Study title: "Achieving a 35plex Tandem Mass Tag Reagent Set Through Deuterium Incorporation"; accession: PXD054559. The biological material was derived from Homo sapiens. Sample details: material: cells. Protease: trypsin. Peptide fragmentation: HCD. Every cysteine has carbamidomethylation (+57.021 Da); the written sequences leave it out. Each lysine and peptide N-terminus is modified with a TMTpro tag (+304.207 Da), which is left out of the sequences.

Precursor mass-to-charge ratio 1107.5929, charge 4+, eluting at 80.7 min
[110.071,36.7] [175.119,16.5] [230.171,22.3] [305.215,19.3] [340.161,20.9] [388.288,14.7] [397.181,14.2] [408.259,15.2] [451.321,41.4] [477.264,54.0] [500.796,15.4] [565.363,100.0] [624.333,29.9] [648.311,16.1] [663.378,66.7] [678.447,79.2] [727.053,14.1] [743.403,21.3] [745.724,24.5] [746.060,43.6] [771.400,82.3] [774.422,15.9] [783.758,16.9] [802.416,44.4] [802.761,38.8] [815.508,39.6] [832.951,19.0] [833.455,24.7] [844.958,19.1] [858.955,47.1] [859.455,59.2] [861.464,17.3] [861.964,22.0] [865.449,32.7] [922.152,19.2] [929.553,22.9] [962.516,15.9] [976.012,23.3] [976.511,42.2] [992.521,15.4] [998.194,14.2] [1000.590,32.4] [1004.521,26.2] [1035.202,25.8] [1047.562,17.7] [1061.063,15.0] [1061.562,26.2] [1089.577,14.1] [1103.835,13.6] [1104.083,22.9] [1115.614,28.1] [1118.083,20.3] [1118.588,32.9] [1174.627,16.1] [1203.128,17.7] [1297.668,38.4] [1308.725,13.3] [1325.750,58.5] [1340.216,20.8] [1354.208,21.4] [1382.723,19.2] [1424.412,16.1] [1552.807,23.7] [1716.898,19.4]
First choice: GDFFPPERPQQLPHGLGGIGMGLGPGGQPIDANHLNK [high, 99%]
Modified residues: only the fixed ones
Elemental formula: C186[13C]14H310N52[15N]4O55S
Monoisotopic mass: 4426.3254 Da
Explained intensity: 73%
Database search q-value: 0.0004
Protein match: Heterogeneous nuclear ribonucleoprotein M (HNRNPM, P52272)
Species: Homo sapiens
Interpreted peaks: 565.363 = y2, 771.400 = b4, 678.447 = y3, 663.378 = y9(2+), 859.455 = b12(2+)+i, 1325.750 = y9, 477.264 = b2, 858.955 = b12(2+), 802.416 = b11(2+), 746.060 = b18(3+)+i, 976.511 = b14(2+)+i, 451.321 = y1, 815.508 = y4, 110.071 = imm H, 1118.588 = b18(2+)+i, 1000.590 = y6, 624.333 = b3, 1115.614 = y7, 1004.521 = b15(2+), 1061.562 = b16(2+)+i, 833.455 = y13(2+)+i, 745.724 = b18(3+), 976.012 = b14(2+), 929.553 = y5, 861.964 = y14(2+)+i, 743.403 = a4, 340.161 = internal-PGGQ, 1118.083 = b18(2+), 1716.898 = b12, 305.215 = cleaved tag, 832.951 = y13(2+), 1203.128 = b20(2+), 861.464 = y14(2+), 1174.627 = b19(2+), 648.311 = internal-PIDANH, 500.796 = y6(2+), 408.259 = y4(2+), 1061.063 = b16(2+), 1089.577 = b17(2+), 1308.725 = y9-NH3